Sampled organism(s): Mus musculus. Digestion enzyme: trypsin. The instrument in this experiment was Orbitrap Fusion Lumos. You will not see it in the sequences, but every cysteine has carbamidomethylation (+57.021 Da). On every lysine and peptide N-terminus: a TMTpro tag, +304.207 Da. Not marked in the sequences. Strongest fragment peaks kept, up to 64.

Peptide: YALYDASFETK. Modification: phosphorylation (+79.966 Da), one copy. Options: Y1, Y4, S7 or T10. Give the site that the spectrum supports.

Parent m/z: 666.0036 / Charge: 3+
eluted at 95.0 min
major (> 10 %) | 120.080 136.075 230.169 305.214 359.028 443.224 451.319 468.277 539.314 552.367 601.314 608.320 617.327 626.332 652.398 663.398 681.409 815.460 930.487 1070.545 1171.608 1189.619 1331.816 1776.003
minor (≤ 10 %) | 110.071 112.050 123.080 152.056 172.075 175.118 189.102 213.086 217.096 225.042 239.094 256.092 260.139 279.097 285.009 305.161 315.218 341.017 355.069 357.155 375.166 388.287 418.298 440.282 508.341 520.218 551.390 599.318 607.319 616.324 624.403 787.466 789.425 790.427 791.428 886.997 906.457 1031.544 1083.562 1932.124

The site is S7, that is, YALYDAS[Phospho]FETK. Putting the modification on S7 matches b(4) at 815.460 and b(5) at 930.487; putting it on Y4 does not. A fit to y(2) at 552.367 and y(3) at 681.409 is obtained with S7 and not with T10. S7 fits b(2) at 539.314, b(3) at 652.398 and b(5) at 930.487; the alternative, Y1, fails to.

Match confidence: 0.99
Assigned peaks:
- 120.080: F immonium
- 136.075: Y immonium
- 279.097: internal-YD
- 305.214: whole tag
- 440.282: a(1)
- 451.319: y(1)
- 468.277: b(1)
- 539.314: b(2)
- 552.367: y(2)
- 624.403: a(3)
- 652.398: b(3)
- 663.398: y(3)-18
- 681.409: y(3)
- 787.466: a(4)
- 815.460: b(4)
- 930.487: b(5)
- 1070.545: b(7)-98
- 1083.562: y(7)-98